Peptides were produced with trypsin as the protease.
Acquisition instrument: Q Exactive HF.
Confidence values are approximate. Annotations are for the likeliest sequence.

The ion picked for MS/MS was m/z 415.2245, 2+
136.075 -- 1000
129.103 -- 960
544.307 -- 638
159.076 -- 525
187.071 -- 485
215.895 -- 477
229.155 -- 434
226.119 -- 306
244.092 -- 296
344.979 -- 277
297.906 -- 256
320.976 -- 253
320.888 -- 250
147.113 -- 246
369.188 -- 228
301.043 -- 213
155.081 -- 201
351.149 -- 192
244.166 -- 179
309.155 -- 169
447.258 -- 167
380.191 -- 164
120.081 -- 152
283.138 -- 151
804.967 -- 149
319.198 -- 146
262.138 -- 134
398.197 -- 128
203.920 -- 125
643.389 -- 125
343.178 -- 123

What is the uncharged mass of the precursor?
The calculation (m/z − 1.00728) × 2 returns 828.434 Da.

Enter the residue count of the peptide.
The peptide has 9 residues.

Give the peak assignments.
147.113 (y1) | 319.198 (y3) | 447.258 (y5) | 544.307 (y6) | 643.389 (y7) | 187.071 (b2) | 129.103 (y1-H2O) | 159.076 (a2) | 226.119 (internal PGA)

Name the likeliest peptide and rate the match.
1. DAVPGATAK	99%

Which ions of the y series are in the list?
y1, y3, y5, y6 and y7.